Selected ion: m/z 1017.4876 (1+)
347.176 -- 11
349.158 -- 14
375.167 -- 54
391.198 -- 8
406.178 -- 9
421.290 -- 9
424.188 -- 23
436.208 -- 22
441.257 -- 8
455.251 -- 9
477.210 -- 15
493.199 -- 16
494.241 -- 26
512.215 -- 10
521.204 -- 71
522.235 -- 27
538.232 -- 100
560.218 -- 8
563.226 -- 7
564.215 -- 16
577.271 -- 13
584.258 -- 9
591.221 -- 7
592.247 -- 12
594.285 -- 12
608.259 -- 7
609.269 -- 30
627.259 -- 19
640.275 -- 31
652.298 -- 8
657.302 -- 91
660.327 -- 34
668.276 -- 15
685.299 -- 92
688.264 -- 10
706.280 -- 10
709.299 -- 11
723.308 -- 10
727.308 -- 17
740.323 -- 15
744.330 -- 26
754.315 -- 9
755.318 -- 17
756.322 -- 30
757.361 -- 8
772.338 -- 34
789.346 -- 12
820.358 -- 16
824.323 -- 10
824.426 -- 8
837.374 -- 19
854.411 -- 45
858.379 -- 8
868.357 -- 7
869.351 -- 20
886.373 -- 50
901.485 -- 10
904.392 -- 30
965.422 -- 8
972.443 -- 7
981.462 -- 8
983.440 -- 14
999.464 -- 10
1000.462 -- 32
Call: YPYNFSNL
Chance of being right: 0.99
Precursor error: +19.6 ppm | Intensity explained: 64% | Bond coverage: 7 of 7 | Source protein: Zinc finger and BTB domain-containing protein 4 (ZBTB4, Q9P1Z0) | Location: 934-941 | Organism: Homo sapiens | Neutral mass: 1016.480 Da | Stretches of unproven order: none
Peaks accounted for: 349.158 [internal-NFS]; 375.167 [internal-PYN]; 424.188 [b3]; 512.215 [internal-YNFS]; 521.204 [b4-NH3]; 522.235 [internal-PYNF]; 538.232 [b4]; 577.271 [y5-NH3]; 594.285 [y5]; 609.269 [internal-PYNFS]; 657.302 [a5]; 668.276 [b5-NH3]; 685.299 [b5]; 723.308 [internal-PYNFSN]; 740.323 [y6-NH3]; 744.330 [a6]; 754.315 [b6-H2O]; 755.318 [b6-NH3]; 757.361 [y6]; 772.338 [b6]; 837.374 [y7-NH3]; 854.411 [y7]; 858.379 [a7]; 868.357 [b7-H2O]; 869.351 [b7-NH3]; 886.373 [b7]; 999.464 [p-H2O]; 1000.462 [p-NH3]

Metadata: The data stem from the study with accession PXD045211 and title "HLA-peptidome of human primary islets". Organism: Homo sapiens. Sample details: material: pancreatic islets; clinical group: non-diabetic donor; treatment: none (untreated); extract: HLA class I-bound peptides (W6/32 immunoprecipitation). Note that the peptides were measured with no protease digestion. Analysis was carried out on timsTOF SCP.